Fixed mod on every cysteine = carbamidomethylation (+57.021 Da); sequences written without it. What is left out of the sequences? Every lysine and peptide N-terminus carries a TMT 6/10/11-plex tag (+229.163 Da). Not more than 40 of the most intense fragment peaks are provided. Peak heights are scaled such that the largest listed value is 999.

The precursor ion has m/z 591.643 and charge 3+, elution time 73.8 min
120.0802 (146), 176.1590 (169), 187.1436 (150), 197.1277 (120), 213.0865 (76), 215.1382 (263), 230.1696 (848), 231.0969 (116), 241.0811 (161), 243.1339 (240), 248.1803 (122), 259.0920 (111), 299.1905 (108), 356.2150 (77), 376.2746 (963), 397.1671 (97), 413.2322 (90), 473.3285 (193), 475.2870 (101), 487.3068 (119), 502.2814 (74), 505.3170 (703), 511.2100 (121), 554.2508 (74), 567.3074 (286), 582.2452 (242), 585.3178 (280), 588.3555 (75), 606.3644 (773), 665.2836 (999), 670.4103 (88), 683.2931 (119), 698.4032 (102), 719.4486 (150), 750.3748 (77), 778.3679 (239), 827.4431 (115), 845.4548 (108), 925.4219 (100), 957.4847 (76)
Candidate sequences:
1. S(+79.97)GGATIEELTEK 99%
Modified residues: phosphorylation on S1 | Bond coverage: 9 of 11 | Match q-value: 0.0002 | Protein match: Protein SON (SON, P18583) | Precursor neutral mass: 1771.907 Da | Residues whose order the peaks leave open: I6-E7
Peak assignments:
120.0802 146 none
176.1590 169 none
187.1436 150 internal TI-CO
197.1277 120 internal TI-H2O
213.0865 76 internal TE-H2O
215.1382 263 internal TI
230.1696 848 intact tag
231.0969 116 internal TE
241.0811 161 internal EE-H2O
243.1339 240 internal IE
248.1803 122 none
259.0920 111 internal EE
299.1905 108 none
356.2150 77 b2-H3PO4+
376.2746 963 y1+
397.1671 97 b1+
413.2322 90 b3-H3PO4+
473.3285 193 none
475.2870 101 none
487.3068 119 y2-H2O+
502.2814 74 none
505.3170 703 y2+
511.2100 121 b3+
554.2508 74 a4+
567.3074 286 none
582.2452 242 b4+
585.3178 280 b5-H3PO4+
588.3555 75 y3-H2O+
606.3644 773 y3+
665.2836 999 b5-H2O+
670.4103 88 none
683.2931 119 b5+
698.4032 102 b6-H3PO4+
719.4486 150 y4+
750.3748 77 none
778.3679 239 b6-H2O+
827.4431 115 b7-H3PO4+
845.4548 108 none
925.4219 100 b7+
957.4847 76 none

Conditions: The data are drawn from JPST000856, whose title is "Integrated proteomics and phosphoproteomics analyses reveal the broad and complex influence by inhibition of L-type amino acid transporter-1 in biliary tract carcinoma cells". Sample species: Homo sapiens. The sample: strain: KKU-100; material: biliary tract cancer cells; extract: IMAC phosphopeptide enrichment. enzyme=trypsin. Spectrometer: Q Exactive.